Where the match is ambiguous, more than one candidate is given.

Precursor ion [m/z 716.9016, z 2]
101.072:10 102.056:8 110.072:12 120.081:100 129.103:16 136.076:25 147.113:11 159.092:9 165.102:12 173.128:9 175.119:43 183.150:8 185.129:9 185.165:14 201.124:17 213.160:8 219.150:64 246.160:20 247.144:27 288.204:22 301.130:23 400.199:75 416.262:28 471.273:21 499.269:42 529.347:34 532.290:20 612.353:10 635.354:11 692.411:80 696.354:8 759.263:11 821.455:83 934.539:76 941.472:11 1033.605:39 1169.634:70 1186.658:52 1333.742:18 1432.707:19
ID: VFH[Oxidation]VLEYLQLR (good, 90%)
Share of listed intensity explained: 84%
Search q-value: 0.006
Organism: Trypanosoma brucei
Order not shown by the fragments: none
Explained peaks: 175.119 y1, 288.204 y2, 416.262 y3, 529.347 y4, 692.411 y5, 821.455 y6, 934.539 y7, 1033.605 y8, 1186.658 y9, 1333.742 y10, 247.144 b2, 400.199 b3, 499.269 b4, 612.353 b5, 1169.634 y9-17, 219.150 a2, 471.273 a4, 185.165 internal VL-28, 213.160 internal VL, 301.130 internal FH[Oxidation], 101.072 imm. Q, 102.056 imm. E, 110.072 imm. H, 120.081 imm. F, 136.076 imm. Y

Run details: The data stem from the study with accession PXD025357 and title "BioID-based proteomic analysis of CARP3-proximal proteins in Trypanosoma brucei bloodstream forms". Sample: Trypanosoma brucei. Sample details: material: cells; time: bloodstream form. Digestion protease: trypsin. Acquisition was done on Q Exactive. Peaks come from MaxQuant's processed lists, in which most multiply charged fragments are given as 1+.